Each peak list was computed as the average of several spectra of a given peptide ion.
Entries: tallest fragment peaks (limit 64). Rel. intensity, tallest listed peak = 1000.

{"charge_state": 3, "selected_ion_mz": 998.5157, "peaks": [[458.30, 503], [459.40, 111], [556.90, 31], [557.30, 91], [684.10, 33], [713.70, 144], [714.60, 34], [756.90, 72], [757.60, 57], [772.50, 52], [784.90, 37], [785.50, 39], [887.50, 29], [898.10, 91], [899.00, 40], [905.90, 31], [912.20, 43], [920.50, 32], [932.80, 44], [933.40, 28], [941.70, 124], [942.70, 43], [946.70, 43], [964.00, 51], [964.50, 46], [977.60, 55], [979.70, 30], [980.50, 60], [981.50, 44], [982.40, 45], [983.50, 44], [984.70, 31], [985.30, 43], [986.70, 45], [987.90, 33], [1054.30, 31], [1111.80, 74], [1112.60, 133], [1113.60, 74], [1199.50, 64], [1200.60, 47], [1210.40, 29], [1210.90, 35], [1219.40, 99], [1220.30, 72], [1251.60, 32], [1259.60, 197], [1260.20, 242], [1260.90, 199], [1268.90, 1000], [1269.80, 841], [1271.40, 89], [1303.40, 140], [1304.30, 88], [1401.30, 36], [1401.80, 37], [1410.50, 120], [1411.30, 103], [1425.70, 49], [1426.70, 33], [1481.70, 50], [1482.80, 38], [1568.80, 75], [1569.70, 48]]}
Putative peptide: LFQPSRPSLNLLDSPESPQDSQVPSVR
Probability correct: 99%
Mods: none
Theoretical neutral mass: 2992.5254 Da
Taxon: Rattus norvegicus
Residues whose order the peaks leave open: L1-Q3, P4-D13, P15-E16, P18-Q19, S21-Q22, P24-V26
Explained peaks: y(4) at 458.30, y(5) at 557.30, y(7) at 772.50, y(8) at 887.50, y(10) at 1112.60, y(10)++ at 556.90, y(11) at 1199.50, y(13) at 1425.70, y(13)++ at 713.70, y(14)++ at 756.90, y(24)++ at 1303.40, b(13) at 1481.70, b(14) at 1568.80, b(14)++ at 784.90, b(16)++ at 898.10, b(17)++ at 941.70, b(19)++ at 1054.30, b(20)++ at 1111.80, b(22)++ at 1219.40, b(23)++ at 1268.90, b(26)++ at 1410.50, b(23)-H2O++ at 1259.60, y(4) 13C at 459.40, y(10) 13C at 1113.60, y(11) 13C at 1200.60, y(13) 13C at 1426.70, b(13) 13C at 1482.80, b(14) 13C at 1569.70

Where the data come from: Species of origin: Rattus norvegicus. MS2 fragmentation method: CID. Fragment masses are of low resolution, good to about 0.5 m/z.